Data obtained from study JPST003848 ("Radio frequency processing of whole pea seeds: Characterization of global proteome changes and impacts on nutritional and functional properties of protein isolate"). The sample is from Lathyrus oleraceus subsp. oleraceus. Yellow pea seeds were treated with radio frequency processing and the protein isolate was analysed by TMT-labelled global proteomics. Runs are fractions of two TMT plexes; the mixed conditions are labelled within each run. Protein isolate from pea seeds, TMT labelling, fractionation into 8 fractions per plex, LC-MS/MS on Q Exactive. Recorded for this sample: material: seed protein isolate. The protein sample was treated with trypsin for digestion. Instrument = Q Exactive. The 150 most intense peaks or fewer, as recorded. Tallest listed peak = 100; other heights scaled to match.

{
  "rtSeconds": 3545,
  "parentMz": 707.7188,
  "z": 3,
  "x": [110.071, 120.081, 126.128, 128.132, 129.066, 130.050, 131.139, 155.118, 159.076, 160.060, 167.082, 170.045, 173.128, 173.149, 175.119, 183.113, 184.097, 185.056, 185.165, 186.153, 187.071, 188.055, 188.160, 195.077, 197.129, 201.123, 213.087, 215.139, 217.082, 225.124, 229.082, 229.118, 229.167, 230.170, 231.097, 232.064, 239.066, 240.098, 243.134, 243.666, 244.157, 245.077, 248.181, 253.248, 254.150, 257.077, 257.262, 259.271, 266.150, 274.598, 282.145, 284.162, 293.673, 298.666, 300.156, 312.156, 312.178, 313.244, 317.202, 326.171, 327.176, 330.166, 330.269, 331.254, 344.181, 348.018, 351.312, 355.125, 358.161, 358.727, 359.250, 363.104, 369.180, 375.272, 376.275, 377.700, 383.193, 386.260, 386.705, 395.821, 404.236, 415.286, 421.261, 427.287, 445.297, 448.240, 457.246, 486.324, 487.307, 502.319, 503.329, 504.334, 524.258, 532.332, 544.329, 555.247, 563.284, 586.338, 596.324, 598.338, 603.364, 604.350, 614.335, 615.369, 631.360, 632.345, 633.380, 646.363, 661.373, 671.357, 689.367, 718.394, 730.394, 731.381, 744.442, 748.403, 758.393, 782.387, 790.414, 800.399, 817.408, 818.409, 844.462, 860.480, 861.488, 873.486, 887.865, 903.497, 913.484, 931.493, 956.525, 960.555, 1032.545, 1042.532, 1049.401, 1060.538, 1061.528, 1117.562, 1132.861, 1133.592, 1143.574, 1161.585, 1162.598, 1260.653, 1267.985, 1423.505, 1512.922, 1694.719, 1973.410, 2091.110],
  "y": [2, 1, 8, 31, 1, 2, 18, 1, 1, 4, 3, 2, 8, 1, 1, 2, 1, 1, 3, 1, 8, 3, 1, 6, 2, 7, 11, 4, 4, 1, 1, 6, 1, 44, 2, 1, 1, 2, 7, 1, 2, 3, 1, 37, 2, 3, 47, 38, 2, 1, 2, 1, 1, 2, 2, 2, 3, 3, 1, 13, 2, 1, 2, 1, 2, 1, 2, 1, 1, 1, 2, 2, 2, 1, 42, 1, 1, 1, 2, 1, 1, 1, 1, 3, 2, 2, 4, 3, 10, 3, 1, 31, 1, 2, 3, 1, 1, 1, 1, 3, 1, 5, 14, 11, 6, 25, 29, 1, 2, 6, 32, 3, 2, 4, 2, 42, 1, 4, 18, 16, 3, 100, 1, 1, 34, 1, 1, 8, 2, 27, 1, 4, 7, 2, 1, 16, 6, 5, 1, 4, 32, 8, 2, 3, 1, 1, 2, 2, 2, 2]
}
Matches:
1) (tmt)-SSK(succ)GELETVLDEQK(tmt) | 0.90
Modified residues: a TMT 6/10/11-plex tag on the N-terminus, succinylation on K3 and a TMT 6/10/11-plex tag on K14; Monoisotopic mass: 2120.1254 Da; Backbone bonds with an ion: 13 of 13; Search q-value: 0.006; Protein: p54 protein (p54, O49927); Position in protein: 246-259; Organism: Pisum sativum; Order taken from the database: none
Fragment ions: reporter ion (126.128) | reporter ion (128.132) | reporter ion (131.139) | internal GE-CO (159.076) | internal TV-CO (173.128) | internal TV-H2O (183.113) | internal GE (187.071) | internal TV (201.123) | internal ET-H2O (213.087) | internal EL-CO (215.139) | internal DE-CO (217.082) | internal EL-H2O (225.124) | internal LD (229.118) | whole tag (230.170) | internal ET (231.097) | internal EL (243.134) | y2-NH3++ (244.157) | internal DE (245.077) | internal GEL-H2O (282.145) | internal GEL (300.156) | internal ETV-H2O (312.156) | b1+ (317.202) | internal LET-H2O (326.171) | internal LET-H2O isotope (327.176) | internal ETV (330.166) | internal LET (344.181) | internal LDE (358.161) | y1-NH3+ (359.250) | y1+ (376.275) | b2+ (404.236) | b6-H2O++ (457.246) | y2-H2O+ (486.324) | y2-NH3+ (487.307) | y2+ (504.334) | a3+ (604.350) | b3-H2O+ (614.335) | y3-H2O+ (615.369) | b3+ (632.345) | y3+ (633.380) | a4+ (661.373) | b4-H2O+ (671.357) | b4+ (689.367) | y4-H2O+ (730.394) | y4-NH3+ (731.381) | y4+ (748.403) | a5+ (790.414) | b5-H2O+ (800.399) | b5+ (818.409) | y5-NH3+ (844.462) | y5+ (861.488) | a6+ (903.497) | b6-H2O+ (913.484) | b6+ (931.493) | y6+ (960.555) | a7+ (1032.545) | b7-H2O+ (1042.532) | b7+ (1060.538) | a8+ (1133.592) | b8-H2O+ (1143.574) | b8+ (1161.585) | b8+ isotope (1162.598) | b9+ (1260.653)